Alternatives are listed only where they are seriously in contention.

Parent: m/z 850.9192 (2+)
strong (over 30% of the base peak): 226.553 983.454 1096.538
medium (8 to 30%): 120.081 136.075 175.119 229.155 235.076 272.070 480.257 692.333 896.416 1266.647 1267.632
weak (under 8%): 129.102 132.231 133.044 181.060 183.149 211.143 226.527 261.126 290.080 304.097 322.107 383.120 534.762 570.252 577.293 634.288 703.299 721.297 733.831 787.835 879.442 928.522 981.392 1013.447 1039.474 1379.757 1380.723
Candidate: M[Oxidation]SSLGIISGFPDGTFR
Posterior probability: 99%
Chemical formula: C75H117N19O24S
Calculated monoisotopic mass: 1699.8240 Da
Precursor error: -0.1 ppm
Share of listed intensity explained: 38%
Taxon: Fervidobacterium changbaicum
Order taken from the database: M1-S2, G5-I6, G9-F10, P11-D12, G13-F15
Identified fragments: y9 = 983.454 | y10 = 1096.538 | y12 = 1266.647 | b2 = 235.076 | imm. F = 120.081 | y6 = 692.333 | y4 = 480.257 | y8 = 896.416 | y1 = 175.119 | y13 = 1379.757 | b3-H2O = 304.097 | b3 = 322.107

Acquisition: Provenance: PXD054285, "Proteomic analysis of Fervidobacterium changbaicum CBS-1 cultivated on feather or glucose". The material is from Fervidobacterium changbaicum. Sample details: strain: CBS-1; genome: CP026721. Enzymatic digestion was performed using trypsin. Instrument | Orbitrap Exploris 480.